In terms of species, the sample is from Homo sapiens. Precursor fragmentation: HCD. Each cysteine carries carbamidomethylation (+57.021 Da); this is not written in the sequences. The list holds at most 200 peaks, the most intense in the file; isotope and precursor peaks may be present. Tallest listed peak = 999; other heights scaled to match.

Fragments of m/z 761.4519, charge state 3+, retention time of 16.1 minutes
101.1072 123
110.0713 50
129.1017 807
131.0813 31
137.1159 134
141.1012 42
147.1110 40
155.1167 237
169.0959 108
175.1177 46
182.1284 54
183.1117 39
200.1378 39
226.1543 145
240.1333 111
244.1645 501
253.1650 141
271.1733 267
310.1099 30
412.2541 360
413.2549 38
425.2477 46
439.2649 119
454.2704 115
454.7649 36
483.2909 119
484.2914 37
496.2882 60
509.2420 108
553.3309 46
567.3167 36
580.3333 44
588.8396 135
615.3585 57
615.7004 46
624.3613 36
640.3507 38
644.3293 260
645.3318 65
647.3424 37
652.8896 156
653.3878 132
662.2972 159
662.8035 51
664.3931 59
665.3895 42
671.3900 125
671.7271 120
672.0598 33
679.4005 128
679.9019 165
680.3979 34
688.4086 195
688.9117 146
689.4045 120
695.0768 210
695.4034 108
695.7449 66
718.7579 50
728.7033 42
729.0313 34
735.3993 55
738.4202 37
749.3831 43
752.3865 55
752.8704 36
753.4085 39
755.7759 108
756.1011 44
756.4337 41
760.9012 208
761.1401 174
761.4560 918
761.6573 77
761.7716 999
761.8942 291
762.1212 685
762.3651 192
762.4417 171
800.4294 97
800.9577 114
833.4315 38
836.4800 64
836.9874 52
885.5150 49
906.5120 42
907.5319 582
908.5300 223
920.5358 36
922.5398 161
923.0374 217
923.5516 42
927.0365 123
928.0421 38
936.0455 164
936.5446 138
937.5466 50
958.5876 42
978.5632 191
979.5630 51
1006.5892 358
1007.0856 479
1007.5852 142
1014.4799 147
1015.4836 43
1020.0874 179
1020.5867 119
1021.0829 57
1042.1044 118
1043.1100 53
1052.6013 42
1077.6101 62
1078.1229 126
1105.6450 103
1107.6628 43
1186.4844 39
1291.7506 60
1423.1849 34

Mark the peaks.
147.1110 y1, 244.1645 y2, 412.2541 y4, 483.2909 y5, 907.5319 y9, 454.2704 y9^2, 978.5632 y10, 1291.7506 y13, 922.5398 y18^2, 1006.5892 y20^2, 671.3900 y20^3, 1042.1044 y21^2, 695.0768 y21^3, 1077.6101 y22^2, 200.1378 b2, 271.1733 b3, 439.2649 b5, 588.8396 b12^2, 652.8896 b13^2, 688.4086 b14^2, 836.4800 b17^2, 936.0455 b19^2, 1020.0874 b21^2, 129.1017 y1-H2O, 226.1543 y2-H2O, 182.1284 b2-H2O, 183.1117 b2-NH3, 253.1650 b3-H2O, 580.3333 b12-NH3^2, 679.4005 b14-H2O^2, 679.9019 b14-NH3^2, 927.0365 b19-H2O^2, 101.1072 a1, 755.7759 prec-NH3^3, 141.1012 internal AP-CO, 169.0959 internal AP, 240.1333 internal AAP, 425.2477 internal PKAQ, 496.2882 internal PAQKA, 413.2549 y4 isotope, 484.2914 y5 isotope, 653.3878 b13^2 isotope, 671.7271 y20^3 isotope, 672.0598 y20^3 2nd isotope, 680.3979 b14-NH3^2 isotope, 688.9117 b14^2 isotope, 836.9874 b17^2 isotope, 908.5300 y9 isotope, 923.0374 y18^2 isotope, 936.5446 b19^2 isotope, 979.5630 y10 isotope, 1007.0856 y20^2 isotope, 1007.5852 y20^2 2nd isotope, 1020.5867 b21^2 isotope, 1021.0829 b21^2 2nd isotope

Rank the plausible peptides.
KAAPAPKAQKGQKAPAQKAPAPK, confident